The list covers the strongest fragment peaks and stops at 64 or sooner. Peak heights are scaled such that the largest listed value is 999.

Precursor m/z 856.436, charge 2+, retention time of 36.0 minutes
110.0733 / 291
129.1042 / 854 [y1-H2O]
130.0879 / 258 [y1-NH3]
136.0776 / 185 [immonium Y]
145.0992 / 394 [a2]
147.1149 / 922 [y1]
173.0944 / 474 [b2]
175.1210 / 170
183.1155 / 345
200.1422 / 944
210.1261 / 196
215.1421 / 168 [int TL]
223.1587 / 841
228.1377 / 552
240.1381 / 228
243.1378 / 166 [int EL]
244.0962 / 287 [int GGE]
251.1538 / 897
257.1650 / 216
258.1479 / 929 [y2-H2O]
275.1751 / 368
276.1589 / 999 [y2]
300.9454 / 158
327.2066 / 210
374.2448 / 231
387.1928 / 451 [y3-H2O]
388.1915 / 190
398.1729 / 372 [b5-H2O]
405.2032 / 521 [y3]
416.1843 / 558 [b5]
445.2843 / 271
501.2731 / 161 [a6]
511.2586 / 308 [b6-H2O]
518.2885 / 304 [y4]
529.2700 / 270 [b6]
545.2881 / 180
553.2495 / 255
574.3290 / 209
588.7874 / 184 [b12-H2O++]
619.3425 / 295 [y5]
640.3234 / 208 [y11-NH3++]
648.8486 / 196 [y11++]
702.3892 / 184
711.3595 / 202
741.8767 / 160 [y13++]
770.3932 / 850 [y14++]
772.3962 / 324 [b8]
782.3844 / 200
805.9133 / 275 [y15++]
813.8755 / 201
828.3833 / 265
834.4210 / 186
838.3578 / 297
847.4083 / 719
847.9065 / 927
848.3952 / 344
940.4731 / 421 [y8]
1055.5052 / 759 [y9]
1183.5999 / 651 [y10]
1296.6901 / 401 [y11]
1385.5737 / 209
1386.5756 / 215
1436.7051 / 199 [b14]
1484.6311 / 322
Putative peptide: TAGGELKDGTYTLEEK (firm, 99%)
Elemental formula: C73H118N18O29
Theoretical neutral mass: 1710.8312 Da
Share of listed intensity explained: 55%
Measured neutral mass: 1710.857 Da

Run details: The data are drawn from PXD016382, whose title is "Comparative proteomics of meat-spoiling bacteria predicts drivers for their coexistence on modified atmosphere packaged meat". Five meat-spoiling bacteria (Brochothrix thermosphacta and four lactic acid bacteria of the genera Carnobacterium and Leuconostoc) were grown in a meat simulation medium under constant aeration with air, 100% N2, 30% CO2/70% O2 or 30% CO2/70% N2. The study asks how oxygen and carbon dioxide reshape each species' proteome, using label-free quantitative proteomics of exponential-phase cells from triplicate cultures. The sample: material: bacterial cells; medium: meat simulation medium; time: exponential growth phase. The peptides come from proteins digested with trypsin. These are HCD spectra acquired on Q Exactive HF-X.